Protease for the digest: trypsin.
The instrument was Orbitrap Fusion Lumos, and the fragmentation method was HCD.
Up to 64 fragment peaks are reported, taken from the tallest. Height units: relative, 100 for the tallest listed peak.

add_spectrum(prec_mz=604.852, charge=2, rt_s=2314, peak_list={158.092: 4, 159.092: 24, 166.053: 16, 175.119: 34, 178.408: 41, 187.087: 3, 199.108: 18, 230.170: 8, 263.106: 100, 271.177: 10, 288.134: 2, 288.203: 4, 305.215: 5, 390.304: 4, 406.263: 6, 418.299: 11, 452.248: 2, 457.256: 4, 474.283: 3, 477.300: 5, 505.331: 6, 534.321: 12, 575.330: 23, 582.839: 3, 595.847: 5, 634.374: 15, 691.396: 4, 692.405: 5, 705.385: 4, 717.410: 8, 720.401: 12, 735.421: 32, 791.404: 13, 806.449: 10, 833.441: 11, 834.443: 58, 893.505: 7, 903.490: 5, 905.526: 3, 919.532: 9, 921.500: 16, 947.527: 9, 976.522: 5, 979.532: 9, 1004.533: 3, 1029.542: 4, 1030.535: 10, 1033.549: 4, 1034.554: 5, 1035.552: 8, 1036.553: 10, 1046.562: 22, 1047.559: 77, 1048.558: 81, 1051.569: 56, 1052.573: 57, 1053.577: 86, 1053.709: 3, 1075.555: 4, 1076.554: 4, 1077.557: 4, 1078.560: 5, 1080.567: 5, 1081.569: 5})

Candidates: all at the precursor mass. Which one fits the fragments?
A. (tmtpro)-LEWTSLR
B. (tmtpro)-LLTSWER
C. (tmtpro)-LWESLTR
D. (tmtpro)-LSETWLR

D = (tmtpro)-LSETWLR. The matched b and y ions number 5 for A, 4 for B, 3 for C and 10 for D.

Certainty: 0.99
Interpreted peaks: 158.092 -> y_1-17 | 159.092 -> imm W | 175.119 -> y_1 | 271.177 -> y_2-17 | 288.203 -> y_2 | 305.215 -> whole tag | 390.304 -> a_1 | 418.299 -> b_1 | 457.256 -> y_3-17 | 474.283 -> y_3 | 505.331 -> b_2 | 575.330 -> y_4 | 595.847 -> prec-18^2 | 634.374 -> b_3 | 717.410 -> b_4-18 | 735.421 -> b_4 | 791.404 -> y_6 | 893.505 -> a_5 | 903.490 -> b_5-18 | 921.500 -> b_5